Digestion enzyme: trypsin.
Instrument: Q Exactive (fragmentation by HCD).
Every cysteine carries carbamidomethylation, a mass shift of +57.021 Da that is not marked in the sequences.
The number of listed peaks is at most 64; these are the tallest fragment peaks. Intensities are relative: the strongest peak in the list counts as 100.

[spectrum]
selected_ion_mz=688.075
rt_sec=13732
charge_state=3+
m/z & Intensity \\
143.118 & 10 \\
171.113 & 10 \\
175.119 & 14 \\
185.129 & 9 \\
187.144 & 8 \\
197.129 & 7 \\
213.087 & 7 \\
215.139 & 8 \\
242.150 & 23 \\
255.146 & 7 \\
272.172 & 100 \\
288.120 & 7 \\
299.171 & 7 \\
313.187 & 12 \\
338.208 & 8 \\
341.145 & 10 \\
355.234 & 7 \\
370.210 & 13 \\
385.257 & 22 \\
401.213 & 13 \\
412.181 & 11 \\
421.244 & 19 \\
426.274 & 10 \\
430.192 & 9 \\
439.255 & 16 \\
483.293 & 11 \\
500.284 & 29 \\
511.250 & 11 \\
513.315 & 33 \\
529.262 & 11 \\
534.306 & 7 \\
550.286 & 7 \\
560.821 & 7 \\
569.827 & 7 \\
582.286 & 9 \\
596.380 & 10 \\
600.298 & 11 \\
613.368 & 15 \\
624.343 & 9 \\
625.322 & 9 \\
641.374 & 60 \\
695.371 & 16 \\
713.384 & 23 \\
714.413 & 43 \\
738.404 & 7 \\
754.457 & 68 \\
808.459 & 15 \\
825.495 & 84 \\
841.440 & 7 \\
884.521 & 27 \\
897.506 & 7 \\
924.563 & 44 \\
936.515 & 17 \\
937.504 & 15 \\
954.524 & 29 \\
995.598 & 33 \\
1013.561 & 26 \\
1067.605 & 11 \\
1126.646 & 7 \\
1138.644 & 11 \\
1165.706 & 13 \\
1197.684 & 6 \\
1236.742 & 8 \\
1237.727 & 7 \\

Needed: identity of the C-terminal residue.
Residue: arginine (R).

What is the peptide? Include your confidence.
AGTEAVALIAGLAVALQQLPR [almost certain]

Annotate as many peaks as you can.
175.119 y1 | 272.172 y2 | 385.257 y3 | 513.315 y4 | 641.374 y5 | 754.457 y6 | 825.495 y7 | 924.563 y8 | 995.598 y9 | 1165.706 y11 | 1236.742 y12 | 430.192 b5 | 529.262 b6 | 600.298 b7 | 713.384 b8 | 897.506 b10 | 954.524 b11 | 1067.605 b12 | 1138.644 b13 | 1237.727 b14 | 255.146 y2-NH3 | 624.343 y5-NH3 | 341.145 b4-H2O | 412.181 b5-H2O | 511.250 b6-H2O | 582.286 b7-H2O | 695.371 b8-H2O | 808.459 b9-H2O | 936.515 b11-H2O | 143.118 int AV-CO | 171.113 int AV | 185.129 int AL | 242.150 int LQ | 288.120 int GTE | 313.187 int ALQ | 355.234 int AVAL | 370.210 int LQQ | 483.293 int LQQL